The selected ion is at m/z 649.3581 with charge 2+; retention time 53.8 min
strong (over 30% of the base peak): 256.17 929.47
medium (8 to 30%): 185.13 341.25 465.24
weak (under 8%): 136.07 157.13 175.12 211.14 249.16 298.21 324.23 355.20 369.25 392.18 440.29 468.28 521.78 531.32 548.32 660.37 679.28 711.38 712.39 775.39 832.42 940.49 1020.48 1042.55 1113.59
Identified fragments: a2 (157.13); y1 (175.12); b2 (185.13); int. LP (211.14); b3 (256.17); a4 (341.25); b4 (369.25); y9²⁺ (465.24); y10²⁺ (521.78); y5 (531.32); y6 (660.37); y7 (775.39); y8 (832.42); y9 (929.47); y10 (1042.55); y11 (1113.59)
Potential peptides:
#1 LAALPGDESGIVR (high)
Chemical formula: C56H96N16O19
Theoretical neutral mass: 1296.7038 Da
Precursor mass error: -1.6 ppm
Bond coverage: 8 of 12
Precursor neutral mass: 1296.702 Da

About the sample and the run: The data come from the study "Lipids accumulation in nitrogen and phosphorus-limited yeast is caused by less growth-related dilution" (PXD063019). Species in the dataset: Yarrowia lipolytica and Rhodotorula toruloides. Experimental condition: strain: IFO0880; material: cells; method: label-free data-dependent acquisition, Orbitrap Fusion Lumos. The digest was prepared with trypsin. Tandem mass spectra were obtained by HCD.